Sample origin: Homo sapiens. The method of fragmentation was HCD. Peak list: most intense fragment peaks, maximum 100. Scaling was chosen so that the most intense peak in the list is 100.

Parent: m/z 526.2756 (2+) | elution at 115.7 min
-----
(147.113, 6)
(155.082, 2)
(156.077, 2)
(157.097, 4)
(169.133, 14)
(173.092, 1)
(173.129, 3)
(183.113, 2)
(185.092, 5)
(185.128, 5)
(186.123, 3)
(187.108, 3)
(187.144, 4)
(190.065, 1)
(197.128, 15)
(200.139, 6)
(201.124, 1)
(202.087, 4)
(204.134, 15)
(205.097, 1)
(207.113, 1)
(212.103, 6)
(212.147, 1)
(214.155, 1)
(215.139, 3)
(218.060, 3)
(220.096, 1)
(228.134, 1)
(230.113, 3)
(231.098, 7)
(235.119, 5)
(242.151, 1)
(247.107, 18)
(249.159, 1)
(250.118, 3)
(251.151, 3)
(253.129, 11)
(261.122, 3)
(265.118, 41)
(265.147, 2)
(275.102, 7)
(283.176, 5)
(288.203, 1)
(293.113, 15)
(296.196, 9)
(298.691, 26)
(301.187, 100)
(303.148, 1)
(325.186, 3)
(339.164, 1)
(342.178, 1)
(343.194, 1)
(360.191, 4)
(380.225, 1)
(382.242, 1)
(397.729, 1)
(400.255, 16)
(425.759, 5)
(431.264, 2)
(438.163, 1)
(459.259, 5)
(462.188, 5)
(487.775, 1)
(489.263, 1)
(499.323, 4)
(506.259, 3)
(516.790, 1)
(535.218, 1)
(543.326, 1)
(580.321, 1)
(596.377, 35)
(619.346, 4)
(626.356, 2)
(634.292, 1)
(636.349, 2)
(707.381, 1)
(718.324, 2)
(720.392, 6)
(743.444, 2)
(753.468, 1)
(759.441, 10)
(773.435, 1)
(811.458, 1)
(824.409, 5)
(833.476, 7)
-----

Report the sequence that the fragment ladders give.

Precursor record: m/z 526.2756 | charge 2+ | neutral mass 1050.537 Da.

y ions read from the C-terminal end; the starting point is water plus a proton (19.018):
y1 147.113: +128.095 = K
y2 204.134: +57.021 = G
y3 301.187: +97.053 = P
y4 400.255: +99.068 = V
y5 499.323: +99.068 = V
y6 596.377: +97.054 = P
y7 759.441: +163.064 = Y
Whole peptide (MH+) minus the last y ion: 292.10 = a mass that would fit E + Y

Partial sequence: [gap 292.10]YPVVPGK.

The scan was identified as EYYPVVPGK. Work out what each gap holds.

292.10 = EY (calculated 292.106)
Calculated mass 1050.539 Da; observed 1050.537 Da.

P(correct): 0.99
Identified fragments: 147.113 (y1), 155.082 (internal-PG), 169.133 (internal-PV-CO), 186.123 (y2-H2O), 187.108 (y2-NH3), 197.128 (internal-PV), 204.134 (y2), 261.122 (internal-YP), 265.118 (a2), 275.102 (b2-H2O), 283.176 (y3-H2O), 293.113 (b2), 296.196 (internal-PVV), 298.691 (y6++), 301.187 (y3), 360.191 (internal-YPV), 380.225 (y7++), 382.242 (y4-H2O), 400.255 (y4), 438.163 (b3-H2O), 459.259 (internal-YPVV), 499.323 (y5), 535.218 (b4-H2O), 596.377 (y6), 634.292 (b5-H2O), 759.441 (y7)